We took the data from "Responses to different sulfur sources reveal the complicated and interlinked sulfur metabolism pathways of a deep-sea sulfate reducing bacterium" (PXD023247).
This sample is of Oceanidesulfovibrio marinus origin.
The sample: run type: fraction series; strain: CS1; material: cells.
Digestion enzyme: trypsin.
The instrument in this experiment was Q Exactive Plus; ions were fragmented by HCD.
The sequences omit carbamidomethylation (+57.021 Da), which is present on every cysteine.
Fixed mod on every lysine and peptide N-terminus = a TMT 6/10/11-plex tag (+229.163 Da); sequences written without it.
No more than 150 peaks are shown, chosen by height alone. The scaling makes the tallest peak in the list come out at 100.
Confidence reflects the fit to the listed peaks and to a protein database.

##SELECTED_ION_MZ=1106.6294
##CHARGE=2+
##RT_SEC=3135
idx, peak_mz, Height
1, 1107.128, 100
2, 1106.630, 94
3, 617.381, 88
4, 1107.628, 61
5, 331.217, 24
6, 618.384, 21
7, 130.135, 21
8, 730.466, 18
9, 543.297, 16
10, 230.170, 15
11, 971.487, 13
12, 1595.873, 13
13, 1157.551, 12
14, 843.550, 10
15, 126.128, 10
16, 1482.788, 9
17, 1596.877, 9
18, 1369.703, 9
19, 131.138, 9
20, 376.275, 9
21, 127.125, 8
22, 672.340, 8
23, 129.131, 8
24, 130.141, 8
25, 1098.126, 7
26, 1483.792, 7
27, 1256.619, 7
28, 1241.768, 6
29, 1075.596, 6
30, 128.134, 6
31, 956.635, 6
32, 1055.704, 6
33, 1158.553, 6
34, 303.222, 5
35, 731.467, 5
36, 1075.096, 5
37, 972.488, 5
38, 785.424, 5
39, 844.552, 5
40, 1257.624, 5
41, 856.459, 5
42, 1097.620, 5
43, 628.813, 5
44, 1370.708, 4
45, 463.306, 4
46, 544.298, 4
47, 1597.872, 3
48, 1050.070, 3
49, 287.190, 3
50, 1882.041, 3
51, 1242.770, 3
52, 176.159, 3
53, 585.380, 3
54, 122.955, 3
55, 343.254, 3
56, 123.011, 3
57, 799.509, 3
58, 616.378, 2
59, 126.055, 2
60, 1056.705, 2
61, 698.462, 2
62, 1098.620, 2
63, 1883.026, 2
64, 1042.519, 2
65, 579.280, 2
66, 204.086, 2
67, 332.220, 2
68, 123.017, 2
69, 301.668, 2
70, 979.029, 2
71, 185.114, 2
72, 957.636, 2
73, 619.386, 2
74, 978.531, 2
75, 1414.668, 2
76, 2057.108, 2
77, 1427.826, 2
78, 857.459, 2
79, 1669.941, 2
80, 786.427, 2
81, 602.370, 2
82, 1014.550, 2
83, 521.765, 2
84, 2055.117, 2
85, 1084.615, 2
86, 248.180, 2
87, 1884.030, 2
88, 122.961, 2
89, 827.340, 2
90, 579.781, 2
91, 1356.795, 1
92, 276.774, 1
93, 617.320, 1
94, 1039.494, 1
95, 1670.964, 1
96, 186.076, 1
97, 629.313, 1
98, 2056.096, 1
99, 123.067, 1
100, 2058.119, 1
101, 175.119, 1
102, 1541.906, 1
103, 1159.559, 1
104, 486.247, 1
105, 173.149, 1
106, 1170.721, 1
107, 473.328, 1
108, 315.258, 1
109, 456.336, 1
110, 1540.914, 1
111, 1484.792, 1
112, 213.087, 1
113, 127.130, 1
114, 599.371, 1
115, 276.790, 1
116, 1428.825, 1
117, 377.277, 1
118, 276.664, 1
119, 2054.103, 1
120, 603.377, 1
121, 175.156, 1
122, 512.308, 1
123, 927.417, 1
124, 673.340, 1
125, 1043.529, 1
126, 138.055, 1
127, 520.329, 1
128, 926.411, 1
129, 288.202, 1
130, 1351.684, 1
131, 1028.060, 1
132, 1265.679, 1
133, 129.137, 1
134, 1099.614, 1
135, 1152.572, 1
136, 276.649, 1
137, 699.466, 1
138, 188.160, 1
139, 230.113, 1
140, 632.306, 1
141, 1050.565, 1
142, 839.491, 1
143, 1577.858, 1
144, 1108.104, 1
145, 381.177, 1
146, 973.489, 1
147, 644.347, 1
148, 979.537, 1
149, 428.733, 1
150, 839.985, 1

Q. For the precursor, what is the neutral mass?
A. Evaluating 2 × (m/z − 1.00728) gives 2211.244 Da.

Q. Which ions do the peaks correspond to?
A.
y(1)	376.275
y(2)	463.306
y(3)	520.329
y(4)	617.381
y(5)	730.466
y(6)	843.550
y(7)	956.635
y(8)	1055.704
y(9)	1170.721
y(10)	1241.768
y(11)	1356.795
y(12)	1427.826
y(13)	1540.914
y(14)	1669.941
y(16)	1882.041
b(1)	331.217
b(3)	543.297
b(4)	672.340
b(5)	785.424
b(6)	856.459
b(7)	971.487
b(8)	1042.519
b(9)	1157.551
b(10)	1256.619
b(11)	1369.703
b(12)	1482.788
b(13)	1595.873
y(4)-H2O	599.371
b(11)-H2O	1351.684
b(13)-H2O	1577.858
a(1)	303.222
a(4)	644.347
precursor-H2O++	1097.620
precursor++	1106.630
internal PD	213.087
cleaved tag	230.170
reporter ion	126.128
reporter ion	127.125
reporter ion	127.130
reporter ion	128.134
reporter ion	129.131
reporter ion	129.137
reporter ion	130.135
reporter ion	130.141
reporter ion	131.138
b(1) isotope	332.220
y(1) isotope	377.277
b(3) isotope	544.298
y(4) isotope	618.384
y(4) 2nd isotope	619.386
b(4) isotope	673.340
y(5) isotope	731.467
b(5) isotope	786.427
y(6) isotope	844.552
b(6) isotope	857.459
y(7) isotope	957.636
b(7) isotope	972.488
b(7) 2nd isotope	973.489
b(8) isotope	1043.529
y(8) isotope	1056.705
precursor-H2O++ isotope	1098.126
precursor-H2O++ 2nd isotope	1098.620
precursor++ isotope	1107.128
precursor++ 2nd isotope	1107.628
b(9) isotope	1158.553
b(9) 2nd isotope	1159.559
y(10) isotope	1242.770
b(10) isotope	1257.624
b(11) isotope	1370.708
y(12) isotope	1428.825
b(12) isotope	1483.792
b(12) 2nd isotope	1484.792
y(13) isotope	1541.906
b(13) isotope	1596.877
b(13) 2nd isotope	1597.872

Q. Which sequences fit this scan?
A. TPDELADADVILLPGSK, secure, 99%
Probably mixed in: LIEITPSPWPGM(ox)TQELR [z=2] - y(1) 175.119, y(2) 288.202, b(2) 456.336, b(3) 585.380, b(4) 698.462, b(5) 799.509, y(12) 1414.668